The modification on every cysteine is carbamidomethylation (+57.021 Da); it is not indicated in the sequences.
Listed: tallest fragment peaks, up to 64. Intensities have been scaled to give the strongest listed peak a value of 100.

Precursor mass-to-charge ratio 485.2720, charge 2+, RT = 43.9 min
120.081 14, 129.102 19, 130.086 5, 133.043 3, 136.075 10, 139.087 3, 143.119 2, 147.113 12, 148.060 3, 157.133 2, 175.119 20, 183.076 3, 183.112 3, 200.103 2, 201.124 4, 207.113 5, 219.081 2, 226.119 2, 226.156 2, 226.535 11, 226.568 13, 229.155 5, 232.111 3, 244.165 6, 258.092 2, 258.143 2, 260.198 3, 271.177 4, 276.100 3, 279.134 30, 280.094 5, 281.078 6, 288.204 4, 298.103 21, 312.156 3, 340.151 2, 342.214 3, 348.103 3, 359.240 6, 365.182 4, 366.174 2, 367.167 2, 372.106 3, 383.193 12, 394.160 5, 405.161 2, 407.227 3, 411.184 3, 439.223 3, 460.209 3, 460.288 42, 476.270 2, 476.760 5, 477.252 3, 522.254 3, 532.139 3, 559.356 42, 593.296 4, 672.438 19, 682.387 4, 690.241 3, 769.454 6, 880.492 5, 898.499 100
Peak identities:
175.12 y1
183.08 b2
183.11 internal-VT-H2O
201.12 internal-VT
271.18 y2-NH3
280.09 b3-H2O
281.08 b3-NH3
288.20 y2
298.10 b3
340.15 internal-Q[Ammonia-loss]DI
342.21 y3-NH3
359.24 y3
383.19 a4
394.16 b4-NH3
411.18 b4
460.29 y4
476.27 parent-H2O^2
476.76 parent-NH3^2
559.36 y5
593.30 b6-H2O
672.44 y6
769.45 y7-H2O
880.49 y8-H2O
898.50 y8
Best hit: AQ[Ammonia-loss]DIVTAIR (0.70) or other (0.30)

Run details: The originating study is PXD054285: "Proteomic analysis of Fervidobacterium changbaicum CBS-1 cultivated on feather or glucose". Organism of origin: Fervidobacterium changbaicum. Conditions of this sample: strain: CBS-1; genome: CP026721. The protease here was trypsin. Spectra were acquired on Orbitrap Exploris 480.